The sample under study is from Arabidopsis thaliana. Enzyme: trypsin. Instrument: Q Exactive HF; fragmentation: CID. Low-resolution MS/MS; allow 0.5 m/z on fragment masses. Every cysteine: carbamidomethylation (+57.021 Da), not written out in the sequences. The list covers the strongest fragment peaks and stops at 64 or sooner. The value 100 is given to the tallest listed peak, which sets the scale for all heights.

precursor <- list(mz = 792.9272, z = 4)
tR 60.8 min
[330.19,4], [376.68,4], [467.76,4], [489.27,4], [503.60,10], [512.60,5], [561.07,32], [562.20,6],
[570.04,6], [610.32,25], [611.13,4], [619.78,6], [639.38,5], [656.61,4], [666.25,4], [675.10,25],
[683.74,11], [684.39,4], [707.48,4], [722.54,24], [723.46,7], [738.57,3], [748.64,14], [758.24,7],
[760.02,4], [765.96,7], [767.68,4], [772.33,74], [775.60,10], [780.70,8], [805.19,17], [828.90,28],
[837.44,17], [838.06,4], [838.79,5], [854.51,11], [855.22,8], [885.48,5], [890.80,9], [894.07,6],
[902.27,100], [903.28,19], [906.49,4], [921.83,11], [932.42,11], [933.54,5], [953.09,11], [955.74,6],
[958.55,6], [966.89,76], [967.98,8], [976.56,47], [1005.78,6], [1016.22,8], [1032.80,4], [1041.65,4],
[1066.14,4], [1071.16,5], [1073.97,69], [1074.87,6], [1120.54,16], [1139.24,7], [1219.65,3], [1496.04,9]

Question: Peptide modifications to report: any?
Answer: No.

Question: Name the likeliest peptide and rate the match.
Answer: ELASVKINPADVEFIVNELEIEKNVAER (secure, 99%)

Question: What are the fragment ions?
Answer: 958.55 [y8] | 722.54 [y12 2+] | 828.90 [y14 2+] | 902.27 [y15 2+] | 966.89 [y16 2+] | 1016.22 [y17 2+] | 1073.97 [y18 2+] | 772.33 [y20 3+] | 890.80 [y23 3+] | 683.74 [b13 2+] | 1041.65 [b19 2+] | 932.42 [b25 3+] | 610.32 [b6-H2O] | 837.44 [b8-H2O] | 1120.54 [b11-H2O] | 1219.65 [b12-H2O] | 675.10 [b13-H2O 2+] | 748.64 [b14-H2O 2+] | 805.19 [b15-H2O 2+] | 854.51 [b16-H2O 2+] | 611.13 [b6-H2O M+1]

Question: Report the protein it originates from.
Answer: Nascent polypeptide-associated complex subunit alpha-like UBA domain-containing protein (At3g06610, A0A384KCV4), residues 66 to 93; it is shared, with other genes numbering 1.

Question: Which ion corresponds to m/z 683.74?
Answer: m/z 683.74 = b13 2+; the first 13 residues (ELASVKINPADVE), charge 2+.

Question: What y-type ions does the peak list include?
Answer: y8, y12, y14, y15, y16, y17, y18, y20 and y23.